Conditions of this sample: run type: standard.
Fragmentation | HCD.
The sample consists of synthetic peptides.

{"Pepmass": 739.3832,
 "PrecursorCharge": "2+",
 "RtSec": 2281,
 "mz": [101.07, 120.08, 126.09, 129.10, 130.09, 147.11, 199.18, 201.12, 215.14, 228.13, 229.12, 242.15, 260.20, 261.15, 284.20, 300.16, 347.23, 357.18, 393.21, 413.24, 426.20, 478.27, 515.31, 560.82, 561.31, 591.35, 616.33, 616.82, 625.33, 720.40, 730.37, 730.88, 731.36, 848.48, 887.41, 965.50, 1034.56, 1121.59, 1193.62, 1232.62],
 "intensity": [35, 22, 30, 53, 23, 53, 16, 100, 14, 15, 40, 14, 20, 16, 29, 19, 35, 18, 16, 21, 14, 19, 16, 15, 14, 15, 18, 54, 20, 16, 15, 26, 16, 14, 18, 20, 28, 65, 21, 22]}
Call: DLQSADKEIMSLK
Assignment confidence: near certain, 99%
Calculated mass: 1476.7494 Da; Precursor mass error: +1.7 ppm; Intensity explained: 71%; Neutral mass: 1476.752 Da; Residues whose order the peaks leave open: D1-L2, A5-D6
Peaks accounted for: {"101.07": "imm(Q)", "129.10": "y1-H2O", "130.09": "y1-NH3", "147.11": "y1", "201.12": "a2", "229.12": "b2", "242.15": "internal-LQ", "260.20": "y2", "347.23": "y3", "357.18": "b3", "426.20": "b4-H2O", "478.27": "y4", "591.35": "y5", "616.33": "y11-H2O(2+)", "616.82": "y11-NH3(2+)", "625.33": "y11(2+)", "720.40": "y6", "730.37": "precursor-H2O(2+)", "730.88": "precursor-NH3(2+)", "848.48": "y7", "887.41": "b8", "1034.56": "y9", "1121.59": "y10", "1232.62": "y11-NH3"}